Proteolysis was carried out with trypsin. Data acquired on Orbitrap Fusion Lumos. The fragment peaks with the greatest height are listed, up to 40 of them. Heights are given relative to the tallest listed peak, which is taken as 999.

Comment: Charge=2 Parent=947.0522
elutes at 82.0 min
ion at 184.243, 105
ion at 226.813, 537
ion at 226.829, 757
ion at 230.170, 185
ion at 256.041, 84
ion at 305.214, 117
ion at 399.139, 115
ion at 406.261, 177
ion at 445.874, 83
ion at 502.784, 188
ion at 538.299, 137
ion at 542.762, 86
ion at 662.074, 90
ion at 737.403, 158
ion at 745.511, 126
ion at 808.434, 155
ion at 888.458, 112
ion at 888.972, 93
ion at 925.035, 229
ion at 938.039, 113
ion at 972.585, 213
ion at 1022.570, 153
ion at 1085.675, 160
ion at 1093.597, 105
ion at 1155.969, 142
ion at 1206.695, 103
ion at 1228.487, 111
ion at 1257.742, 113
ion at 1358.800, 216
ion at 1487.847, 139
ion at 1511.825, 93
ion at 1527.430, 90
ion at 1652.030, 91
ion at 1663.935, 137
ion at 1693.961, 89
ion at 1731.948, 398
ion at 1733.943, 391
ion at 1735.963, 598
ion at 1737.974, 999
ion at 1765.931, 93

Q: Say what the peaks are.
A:
972.59  y9
1085.68  y10
1257.74  y12
1358.80  y13
1487.85  y14
406.26  b1
737.40  b4
808.43  b5
1022.57  b7
1093.60  b8
1206.70  b9
938.04  p-H2O(2+)
305.21  intact tag

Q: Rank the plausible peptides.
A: {"(tmtpro)-TETTALTAITALQVR": "confident, 99%"}

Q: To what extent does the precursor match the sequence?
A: Compared with the calculated m/z (947.0524), the error amounts to -0.3 ppm.

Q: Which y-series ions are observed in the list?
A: y9, y10, y12, y13 and y14.